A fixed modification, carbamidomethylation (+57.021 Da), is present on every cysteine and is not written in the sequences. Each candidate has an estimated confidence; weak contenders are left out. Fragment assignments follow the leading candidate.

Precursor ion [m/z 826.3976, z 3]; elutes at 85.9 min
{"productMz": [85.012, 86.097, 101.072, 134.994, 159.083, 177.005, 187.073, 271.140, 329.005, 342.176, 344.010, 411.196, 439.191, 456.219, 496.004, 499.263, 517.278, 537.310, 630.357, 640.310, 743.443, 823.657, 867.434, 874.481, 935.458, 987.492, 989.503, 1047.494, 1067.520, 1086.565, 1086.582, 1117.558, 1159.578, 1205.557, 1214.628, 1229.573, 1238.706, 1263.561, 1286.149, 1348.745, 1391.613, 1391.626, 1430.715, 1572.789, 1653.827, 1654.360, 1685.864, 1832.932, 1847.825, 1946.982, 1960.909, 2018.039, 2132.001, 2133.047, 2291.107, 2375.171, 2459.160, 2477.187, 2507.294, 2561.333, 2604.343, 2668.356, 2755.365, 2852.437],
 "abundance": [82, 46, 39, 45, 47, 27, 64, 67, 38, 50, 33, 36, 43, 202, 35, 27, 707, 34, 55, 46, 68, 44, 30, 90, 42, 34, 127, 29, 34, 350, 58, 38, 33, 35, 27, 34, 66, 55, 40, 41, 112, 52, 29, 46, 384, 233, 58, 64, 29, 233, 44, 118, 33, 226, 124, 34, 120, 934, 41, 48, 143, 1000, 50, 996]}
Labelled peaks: 517.278: y4, 630.357: y5 +I, 743.443: y6 +L, 874.481: y7 +M, 989.503: y8 +D, 1086.565: y9 +P, 1214.628: y10 +Q, 1572.789: y13 +RSD, 1685.864: y14 +I, 1832.932: y15 +F, 1946.982: y16 +N, 2018.039: y17 +A, 2133.047: y18 +D, 1117.558: y19²⁺ +T, 2291.107: y20 +G, 187.073: b2 +AD, 1263.561: b12, 1391.613: b13 +Q, 1847.825: b17, 1960.909: b18 +I, 499.263: y4-H2O, 2477.187: precursor, 86.097: immonium L/I, 101.072: immonium Q
Top candidate: ADGTDANFIRSDQPDMLIPSWK 99%
PTMs: none
Chemical formula: C108H165N29O36S
Theoretical neutral mass: 2476.1693 Da
Precursor mass error: +0.7 ppm
Intensity explained: 45%
Neutral mass: 2476.171 Da
Stretches of unproven order: A1-D2, R10-D12, P19-K22

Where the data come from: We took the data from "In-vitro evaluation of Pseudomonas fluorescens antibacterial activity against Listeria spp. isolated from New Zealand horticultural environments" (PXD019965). This sample is of Pseudomonas fluorescens origin. Recorded for this sample: material: cells; medium: BHI broth; time: 24 h growth; extract: whole-cell lysate, tryptic digest. Proteins were proteolysed with trypsin. Run on TripleTOF 6600.